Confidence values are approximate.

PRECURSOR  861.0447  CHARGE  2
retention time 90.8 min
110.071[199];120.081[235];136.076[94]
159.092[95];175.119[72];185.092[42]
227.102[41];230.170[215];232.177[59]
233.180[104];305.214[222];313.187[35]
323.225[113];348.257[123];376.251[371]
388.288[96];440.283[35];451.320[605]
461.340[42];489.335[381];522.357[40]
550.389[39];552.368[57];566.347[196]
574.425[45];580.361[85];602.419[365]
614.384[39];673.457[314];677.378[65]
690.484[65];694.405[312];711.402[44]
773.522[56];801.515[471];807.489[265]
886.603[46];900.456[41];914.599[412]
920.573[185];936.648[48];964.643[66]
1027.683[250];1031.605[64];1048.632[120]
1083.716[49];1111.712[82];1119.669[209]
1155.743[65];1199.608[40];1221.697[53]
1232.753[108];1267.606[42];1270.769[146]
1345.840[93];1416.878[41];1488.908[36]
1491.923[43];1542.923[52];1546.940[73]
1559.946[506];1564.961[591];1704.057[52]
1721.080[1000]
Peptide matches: {"(+304.21)-ALLAQLIQDK(+304.21)": 0.99}
Chemical formula: C66[13C]14H139N15[15N]4O21; Intensity explained: 65%; Bond coverage: 9 of 9; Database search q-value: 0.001; Source protein: Syntaxin-binding protein 1 (Stxbp1, P61765); Taxon: Rattus norvegicus; Observed mass: 1720.075 Da; Stretches of unproven order: none
Fragment assignments:
  451.32 y1
  566.35 y2
  694.41 y3
  807.49 y4
  920.57 y5
  1048.63 y6
  1119.67 y7
  1232.75 y8
  1345.84 y9
  376.25 b1
  489.34 b2
  602.42 b3
  673.46 b4
  801.52 b5
  914.60 b6
  1027.68 b7
  1155.74 b8
  1270.77 b9
  677.38 y3-NH3
  1031.61 y6-NH3
  348.26 a1
  461.34 a2
  574.43 a3
  773.52 a5
  886.60 a6
  1721.08 parent
  313.19 internal LAQ
  305.21 intact tag

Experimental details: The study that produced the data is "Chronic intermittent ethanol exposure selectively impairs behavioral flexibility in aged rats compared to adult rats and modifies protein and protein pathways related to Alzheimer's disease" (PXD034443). Species of origin: Rattus norvegicus. Recorded for this sample: material: hippocampus; time: young adult (8 weeks old at start); tmt mix: ethanol gavage and water gavage rats; fraction: 21. The proteins underwent trypsin digestion. The mass spectrometer used for acquisition was Q Exactive HF.